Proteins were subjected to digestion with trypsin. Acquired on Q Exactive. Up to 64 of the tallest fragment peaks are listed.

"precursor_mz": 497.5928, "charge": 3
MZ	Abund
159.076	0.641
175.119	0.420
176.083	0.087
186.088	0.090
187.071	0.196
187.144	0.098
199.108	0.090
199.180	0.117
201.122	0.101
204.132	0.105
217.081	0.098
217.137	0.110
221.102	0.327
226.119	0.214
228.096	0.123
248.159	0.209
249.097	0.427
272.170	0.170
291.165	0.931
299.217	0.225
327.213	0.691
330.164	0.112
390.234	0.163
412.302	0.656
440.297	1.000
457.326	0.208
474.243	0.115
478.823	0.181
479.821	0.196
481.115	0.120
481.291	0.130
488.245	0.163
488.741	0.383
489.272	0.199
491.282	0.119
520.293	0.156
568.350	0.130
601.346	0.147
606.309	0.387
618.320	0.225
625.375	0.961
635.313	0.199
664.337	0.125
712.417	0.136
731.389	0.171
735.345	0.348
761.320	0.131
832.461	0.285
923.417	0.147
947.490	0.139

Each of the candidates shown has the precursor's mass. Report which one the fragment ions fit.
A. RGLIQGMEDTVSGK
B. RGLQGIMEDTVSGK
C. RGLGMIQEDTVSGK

A
How many b and y ions match? 11 for A, 8 for B and 8 for C.

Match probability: 0.99
Interpreted peaks: 186.088 = internal-QG, 201.122 = internal-TV, 204.132 = y2, 217.081 = internal-DT, 291.165 = y3, 299.217 = a3, 327.213 = b3, 390.234 = y4, 412.302 = a4, 440.297 = b4, 491.282 = y5, 568.350 = b5, 606.309 = y6, 625.375 = b6, 635.313 = b12-H2O++, 735.345 = y7, 923.417 = y9